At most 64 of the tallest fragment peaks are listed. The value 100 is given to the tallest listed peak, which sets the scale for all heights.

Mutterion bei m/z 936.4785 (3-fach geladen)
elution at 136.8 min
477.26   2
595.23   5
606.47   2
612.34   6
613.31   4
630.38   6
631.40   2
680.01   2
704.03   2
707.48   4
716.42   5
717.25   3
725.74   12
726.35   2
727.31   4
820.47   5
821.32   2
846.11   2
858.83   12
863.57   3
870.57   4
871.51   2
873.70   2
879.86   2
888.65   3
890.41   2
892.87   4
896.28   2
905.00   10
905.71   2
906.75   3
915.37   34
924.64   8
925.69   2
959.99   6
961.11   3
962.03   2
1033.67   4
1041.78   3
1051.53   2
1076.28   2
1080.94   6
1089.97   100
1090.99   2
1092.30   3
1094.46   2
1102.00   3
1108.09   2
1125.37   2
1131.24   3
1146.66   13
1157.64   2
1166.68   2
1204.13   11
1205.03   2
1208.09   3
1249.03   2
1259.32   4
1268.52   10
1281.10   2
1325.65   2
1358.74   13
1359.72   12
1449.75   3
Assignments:
m/z 477.26: y2
m/z 606.47: y3
m/z 707.48: y4
m/z 870.57: y5
m/z 1033.67: y6
m/z 1358.74: y9
m/z 680.01: y9^2
m/z 858.83: y10^2
m/z 1089.97: y14^2
m/z 1204.13: y16^2
m/z 1268.52: y17^2
m/z 630.38: b6
m/z 727.31: b7
m/z 890.41: b8
m/z 1449.75: b11
m/z 725.74: b11^2
m/z 1259.32: y17-18^2
m/z 612.34: b6-18
m/z 716.42: b11-18^2
m/z 915.37: y11-18^2 or y11-17^2
m/z 631.40: b6 M+1
m/z 871.51: y5 M+1
m/z 1359.72: y9 M+1
Candidates: {"NGTEDLPYAMK(+229.16)PIDYYTETK(+229.16)": 0.99}
Modified residues: a TMT 6/10/11-plex tag on K11 and a TMT 6/10/11-plex tag on K20; Calculated monoisotopic mass: 2806.4141 Da; Precursor mass error: -0.2 ppm; Intensity explained: 66%; Bond coverage: 12 of 19; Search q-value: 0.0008; Protein match: Sterol-4-alpha-carboxylate 3-dehydrogenase, decarboxylating (Nsdhl, Q9R1J0); Organism: Mus musculus; Precursor neutral mass: 2806.414 Da; Stretches of unproven order: N1-T3, D5-L6, A9-M10, P12-D14, T19-K20

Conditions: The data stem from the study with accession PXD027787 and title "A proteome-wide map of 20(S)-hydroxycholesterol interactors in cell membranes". Origin (species): Mus musculus. Recorded for this sample: strain: NIH3T3; material: cell lysate; extract: biotinylated 20(S)-hydroxycholesterol probe pulldown; method: TMT6plex labelling, real-time search. Protease for the digest: trypsin. Fragmented by CID. Expect fragment mass errors of up to 0.5 m/z.